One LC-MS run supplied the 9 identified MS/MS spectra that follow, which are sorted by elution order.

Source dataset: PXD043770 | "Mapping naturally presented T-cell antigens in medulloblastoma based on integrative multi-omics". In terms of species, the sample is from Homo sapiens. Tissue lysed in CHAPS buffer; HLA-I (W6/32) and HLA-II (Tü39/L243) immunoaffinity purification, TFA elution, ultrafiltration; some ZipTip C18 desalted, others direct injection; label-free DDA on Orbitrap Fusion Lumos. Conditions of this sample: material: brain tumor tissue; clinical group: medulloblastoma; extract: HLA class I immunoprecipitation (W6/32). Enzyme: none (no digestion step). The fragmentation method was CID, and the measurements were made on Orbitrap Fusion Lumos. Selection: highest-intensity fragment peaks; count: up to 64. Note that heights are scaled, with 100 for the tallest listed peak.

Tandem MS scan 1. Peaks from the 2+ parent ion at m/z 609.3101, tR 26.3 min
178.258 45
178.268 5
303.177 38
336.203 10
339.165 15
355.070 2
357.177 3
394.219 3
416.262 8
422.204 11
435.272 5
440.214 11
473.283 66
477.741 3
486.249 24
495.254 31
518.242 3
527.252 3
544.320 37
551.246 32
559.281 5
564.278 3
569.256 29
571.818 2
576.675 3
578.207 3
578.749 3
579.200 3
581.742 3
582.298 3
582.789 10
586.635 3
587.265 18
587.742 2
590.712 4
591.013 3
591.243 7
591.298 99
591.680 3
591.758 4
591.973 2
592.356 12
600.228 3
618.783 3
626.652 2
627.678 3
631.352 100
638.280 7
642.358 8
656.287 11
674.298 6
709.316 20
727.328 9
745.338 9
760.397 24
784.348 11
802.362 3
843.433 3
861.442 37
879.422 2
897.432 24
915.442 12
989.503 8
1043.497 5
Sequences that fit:
#1 EVQTESAGIQR, probability 0.99
Formula: C49H84N16O20; Precursor mass error: +0.7 ppm; Share of listed intensity explained: 61%; Cleavages seen: 9 of 10; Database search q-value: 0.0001; Organism: Homo sapiens; Neutral mass: 1216.606 Da
Peak identities: 303.18 [y2] | 339.17 [b3-H2O] | 357.18 [b3] | 416.26 [y3] | 440.21 [b4-H2O] | 473.28 [y4] | 486.25 [y9-H2O^2+] | 495.25 [y9^2+] | 544.32 [y5] | 569.26 [b5-H2O] | 587.27 [b5] | 631.35 [y6] | 656.29 [b6-H2O] | 674.30 [b6] | 727.33 [b7-H2O] | 745.34 [b7] | 760.40 [y7] | 784.35 [b8-H2O] | 802.36 [b8] | 843.43 [y8-H2O] | 861.44 [y8] | 897.43 [b9-H2O] | 915.44 [b9] | 989.50 [y9] | 1043.50 [b10]

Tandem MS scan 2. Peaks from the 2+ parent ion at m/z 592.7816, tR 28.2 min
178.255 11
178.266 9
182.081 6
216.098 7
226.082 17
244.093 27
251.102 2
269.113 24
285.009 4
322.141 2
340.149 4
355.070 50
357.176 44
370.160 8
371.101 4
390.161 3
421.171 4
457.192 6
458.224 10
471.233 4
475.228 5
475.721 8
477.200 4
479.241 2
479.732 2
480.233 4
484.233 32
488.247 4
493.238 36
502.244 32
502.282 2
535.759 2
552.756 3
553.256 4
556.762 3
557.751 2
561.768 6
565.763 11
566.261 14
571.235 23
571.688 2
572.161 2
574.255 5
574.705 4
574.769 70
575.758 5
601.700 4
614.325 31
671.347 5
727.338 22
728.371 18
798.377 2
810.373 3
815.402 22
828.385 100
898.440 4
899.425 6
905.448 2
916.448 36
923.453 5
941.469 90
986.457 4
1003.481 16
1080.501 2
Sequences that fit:
#1 NEITRGGSTSY, probability 0.99
Formula: C48H77N15O20; Precursor mass error: +1.4 ppm; Share of listed intensity explained: 68%; Cleavages seen: 10 of 10; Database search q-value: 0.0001; Organism: Homo sapiens; Neutral mass: 1183.549 Da
Peak identities: 182.08 [y1] | 216.10 [a2] | 226.08 [b2-H2O] | 244.09 [b2] | 251.10 [y2-H2O] | 269.11 [y2] | 340.15 [b3-NH3] | 357.18 [b3] | 370.16 [y3] | 457.19 [y4] | 458.22 [b4] | 471.23 [y9^2+] | 493.24 [b10-H2O^2+] | 502.24 [b10^2+] | 535.76 [y10^2+] | 571.24 [y6] | 614.33 [b5] | 671.35 [b6] | 727.34 [y7] | 728.37 [b7] | 798.38 [b8-NH3] | 810.37 [y8-H2O] | 815.40 [b8] | 828.39 [y8] | 898.44 [b9-H2O] | 899.43 [b9-NH3] | 916.45 [b9] | 923.45 [y9-H2O] | 941.47 [y9] | 986.46 [b10-NH3] | 1003.48 [b10]

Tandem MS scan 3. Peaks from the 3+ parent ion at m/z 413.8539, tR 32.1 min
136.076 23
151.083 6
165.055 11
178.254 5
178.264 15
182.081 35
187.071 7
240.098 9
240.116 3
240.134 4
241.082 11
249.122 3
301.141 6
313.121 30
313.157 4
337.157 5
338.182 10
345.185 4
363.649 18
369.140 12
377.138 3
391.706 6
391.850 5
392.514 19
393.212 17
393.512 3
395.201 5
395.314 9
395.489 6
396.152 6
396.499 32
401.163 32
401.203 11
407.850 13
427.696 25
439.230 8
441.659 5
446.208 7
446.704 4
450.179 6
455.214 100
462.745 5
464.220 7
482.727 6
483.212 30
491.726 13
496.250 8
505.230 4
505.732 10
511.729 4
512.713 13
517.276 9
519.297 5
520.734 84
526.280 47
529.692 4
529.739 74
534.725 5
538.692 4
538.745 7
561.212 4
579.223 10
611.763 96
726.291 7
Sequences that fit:
#1 QEQKFEHMY, probability 0.99
Formula: C55H78N14O17S; Precursor mass error: +0.7 ppm; Share of listed intensity explained: 52%; Cleavages seen: 7 of 8; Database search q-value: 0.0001; Organism: Homo sapiens; Neutral mass: 1238.540 Da
Peak identities: 136.08 [imm(Y)] | 182.08 [y1] | 240.10 [b2-H2O] | 241.08 [b2-NH3] | 249.12 [b4-NH3^2+] | 313.12 [y2] | 363.65 [y5^2+] | 369.14 [b3-NH3] | 407.85 [prec-H2O^3+] | 427.70 [y6^2+] | 450.18 [y3] | 455.21 [b7-H2O^2+] | 464.22 [b7^2+] | 483.21 [y7-NH3^2+] | 491.73 [y7^2+] | 496.25 [b4-H2O] | 520.73 [b8-H2O^2+] | 529.74 [b8^2+] | 561.21 [y4-H2O] | 579.22 [y4] | 726.29 [y5]

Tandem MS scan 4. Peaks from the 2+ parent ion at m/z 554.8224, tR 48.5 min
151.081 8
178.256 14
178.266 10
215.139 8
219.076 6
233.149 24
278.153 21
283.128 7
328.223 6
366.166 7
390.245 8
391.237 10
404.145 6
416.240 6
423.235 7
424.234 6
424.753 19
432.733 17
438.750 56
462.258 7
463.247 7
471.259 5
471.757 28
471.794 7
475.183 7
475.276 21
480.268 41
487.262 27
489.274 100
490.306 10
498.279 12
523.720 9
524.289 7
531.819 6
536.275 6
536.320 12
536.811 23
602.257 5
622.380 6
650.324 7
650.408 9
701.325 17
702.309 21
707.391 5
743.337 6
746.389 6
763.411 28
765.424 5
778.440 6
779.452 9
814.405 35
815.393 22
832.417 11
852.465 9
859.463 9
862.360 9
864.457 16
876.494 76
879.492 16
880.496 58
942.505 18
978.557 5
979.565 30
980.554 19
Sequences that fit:
#1 KSRDYLLTL, probability 0.99
Formula: C50H85N13O15; Precursor mass error: +1.3 ppm; Share of listed intensity explained: 38%; Cleavages seen: 5 of 8; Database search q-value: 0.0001; Organism: Homo sapiens; Neutral mass: 1107.630 Da
Peak identities: 215.14 [y2-H2O] | 233.15 [y2] | 328.22 [y3-H2O] | 438.75 [b7^2+] | 480.27 [b8-H2O^2+] | 487.26 [b4] | 489.27 [b8^2+] | 622.38 [y5] | 650.32 [b5] | 746.39 [b6-NH3] | 763.41 [b6] | 859.46 [b7-NH3] | 876.49 [b7]
Further peaks fit a co-eluting peptide: KVTELLRTF (2+, m/z 553.83): 423.24 [y3] | 536.32 [y4] | 778.44 [y6] | 879.49 [y7] | 978.56 [y8]

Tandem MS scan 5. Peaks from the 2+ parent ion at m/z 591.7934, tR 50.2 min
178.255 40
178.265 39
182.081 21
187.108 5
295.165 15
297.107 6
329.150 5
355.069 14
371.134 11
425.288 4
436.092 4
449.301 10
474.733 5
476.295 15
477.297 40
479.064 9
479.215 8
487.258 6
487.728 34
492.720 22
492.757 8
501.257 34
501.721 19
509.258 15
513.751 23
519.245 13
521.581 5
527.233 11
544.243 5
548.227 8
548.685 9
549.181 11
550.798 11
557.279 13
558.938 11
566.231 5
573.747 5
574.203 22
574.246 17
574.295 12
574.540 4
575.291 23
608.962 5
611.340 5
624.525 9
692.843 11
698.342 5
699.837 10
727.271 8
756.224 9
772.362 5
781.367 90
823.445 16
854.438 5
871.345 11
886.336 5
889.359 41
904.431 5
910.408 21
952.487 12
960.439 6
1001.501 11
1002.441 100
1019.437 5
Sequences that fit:
#1 TEEPQRLFY, probability 0.90
Formula: C54H79N13O17; Precursor mass error: +0.5 ppm; Share of listed intensity explained: 10%; Cleavages seen: 4 of 8; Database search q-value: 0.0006; Organism: Homo sapiens; Neutral mass: 1181.572 Da
Peak identities: 182.08 [y1] | 329.15 [y2] | 501.26 [b8^2+] | 823.45 [y6] | 854.44 [b7] | 952.49 [y7] | 1001.50 [b8]

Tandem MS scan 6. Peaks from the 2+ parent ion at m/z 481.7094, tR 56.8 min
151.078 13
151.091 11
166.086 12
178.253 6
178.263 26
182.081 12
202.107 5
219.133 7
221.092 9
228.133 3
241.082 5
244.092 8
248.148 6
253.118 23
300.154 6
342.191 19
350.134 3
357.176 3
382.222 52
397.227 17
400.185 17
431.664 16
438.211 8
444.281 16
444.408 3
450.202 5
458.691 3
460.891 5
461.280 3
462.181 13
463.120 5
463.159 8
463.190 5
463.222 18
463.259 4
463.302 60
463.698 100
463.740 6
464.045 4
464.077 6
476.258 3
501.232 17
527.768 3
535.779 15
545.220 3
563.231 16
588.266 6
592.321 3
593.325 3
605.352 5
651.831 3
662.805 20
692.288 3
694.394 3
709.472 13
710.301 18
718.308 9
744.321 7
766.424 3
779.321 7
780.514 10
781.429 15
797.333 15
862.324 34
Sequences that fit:
#1 AESSSTFSF, probability 0.99
Formula: C42H59N9O17; Precursor mass error: +1.4 ppm; Share of listed intensity explained: 20%; Cleavages seen: 5 of 8; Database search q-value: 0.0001; Organism: Homo sapiens; Neutral mass: 961.404 Da
Peak identities: 166.09 [y1] | 253.12 [y2] | 400.19 [y3] | 462.18 [b5] | 501.23 [y4] | 545.22 [b6-H2O] | 563.23 [b6] | 588.27 [y5] | 692.29 [b7-H2O] | 710.30 [b7] | 744.32 [y7-H2O] | 779.32 [b8-H2O] | 797.33 [b8]

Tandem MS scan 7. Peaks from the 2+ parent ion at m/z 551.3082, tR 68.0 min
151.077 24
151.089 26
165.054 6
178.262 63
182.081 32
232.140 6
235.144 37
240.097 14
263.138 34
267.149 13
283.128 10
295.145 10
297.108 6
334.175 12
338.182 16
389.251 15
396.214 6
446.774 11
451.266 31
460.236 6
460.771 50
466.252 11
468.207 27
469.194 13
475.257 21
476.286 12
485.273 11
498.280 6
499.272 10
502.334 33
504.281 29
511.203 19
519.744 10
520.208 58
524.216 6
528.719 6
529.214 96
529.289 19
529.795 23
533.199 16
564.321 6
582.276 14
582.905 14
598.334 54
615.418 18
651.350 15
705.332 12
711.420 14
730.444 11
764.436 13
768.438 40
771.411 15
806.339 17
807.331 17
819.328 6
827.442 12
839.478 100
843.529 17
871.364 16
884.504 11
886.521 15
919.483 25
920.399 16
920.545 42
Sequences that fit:
#1 VYAGLFLRY, probability 0.99
Formula: C55H80N12O12; Precursor mass error: -0.0 ppm; Share of listed intensity explained: 36%; Cleavages seen: 7 of 8; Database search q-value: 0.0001; Organism: Homo sapiens; Neutral mass: 1100.602 Da
Peak identities: 182.08 [y1] | 235.14 [a2] | 263.14 [b2] | 334.18 [b3] | 338.18 [y2] | 451.27 [y3] | 460.77 [b8^2+] | 476.29 [a5] | 504.28 [b5] | 598.33 [y4] | 651.35 [b6] | 711.42 [y5] | 764.44 [b7] | 768.44 [y6] | 839.48 [y7]

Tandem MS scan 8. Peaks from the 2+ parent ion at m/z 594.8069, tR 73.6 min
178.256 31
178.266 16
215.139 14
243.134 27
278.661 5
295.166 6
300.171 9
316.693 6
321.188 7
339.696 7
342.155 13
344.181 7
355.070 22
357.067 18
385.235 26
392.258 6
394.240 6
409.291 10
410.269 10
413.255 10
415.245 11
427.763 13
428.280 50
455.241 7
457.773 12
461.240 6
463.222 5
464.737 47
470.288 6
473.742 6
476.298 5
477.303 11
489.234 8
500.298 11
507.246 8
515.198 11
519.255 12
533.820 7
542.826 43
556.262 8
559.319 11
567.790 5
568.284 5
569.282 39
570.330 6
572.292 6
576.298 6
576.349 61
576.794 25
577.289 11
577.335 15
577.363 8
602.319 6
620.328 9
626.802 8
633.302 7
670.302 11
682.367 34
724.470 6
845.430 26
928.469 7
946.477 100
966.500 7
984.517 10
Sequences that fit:
#1 LETYLNLHW, probability 0.99
Formula: C57H81N13O15; Precursor mass error: +1.5 ppm; Share of listed intensity explained: 39%; Cleavages seen: 7 of 8; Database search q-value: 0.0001; Organism: Homo sapiens; Neutral mass: 1187.599 Da
Peak identities: 215.14 [a2] | 243.13 [b2] | 342.16 [y2] | 344.18 [b3] | 455.24 [y3] | 464.74 [y7-H2O^2+] | 473.74 [y7^2+] | 489.23 [b4-H2O] | 507.25 [b4] | 569.28 [y4] | 602.32 [b5-H2O] | 620.33 [b5] | 682.37 [y5] | 845.43 [y6] | 928.47 [y7-H2O] | 946.48 [y7] | 966.50 [b8-H2O] | 984.52 [b8]

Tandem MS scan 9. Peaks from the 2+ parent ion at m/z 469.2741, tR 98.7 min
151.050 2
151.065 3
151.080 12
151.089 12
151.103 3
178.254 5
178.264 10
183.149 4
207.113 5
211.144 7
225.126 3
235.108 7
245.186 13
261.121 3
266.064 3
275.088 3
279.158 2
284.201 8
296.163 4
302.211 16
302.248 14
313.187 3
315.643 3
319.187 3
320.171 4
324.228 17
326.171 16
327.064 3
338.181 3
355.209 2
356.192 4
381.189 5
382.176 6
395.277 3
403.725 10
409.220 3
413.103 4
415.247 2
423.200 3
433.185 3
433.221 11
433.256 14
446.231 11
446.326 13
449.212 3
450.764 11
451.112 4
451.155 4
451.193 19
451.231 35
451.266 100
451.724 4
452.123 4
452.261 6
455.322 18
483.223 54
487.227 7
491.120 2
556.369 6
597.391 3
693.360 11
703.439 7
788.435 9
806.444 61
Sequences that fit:
#1 SFFTPLLL, probability 0.99
Formula: C48H72N8O11; Precursor mass error: +1.7 ppm; Share of listed intensity explained: 33%; Cleavages seen: 5 of 7; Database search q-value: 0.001; Organism: Homo sapiens; Neutral mass: 936.534 Da
Peak identities: 207.11 [a2] | 235.11 [b2] | 245.19 [y2] | 324.23 [int PLL] | 382.18 [b3] | 455.32 [y4] | 483.22 [b4] | 556.37 [y5] | 693.36 [b6] | 703.44 [y6] | 788.44 [b7-H2O] | 806.44 [b7]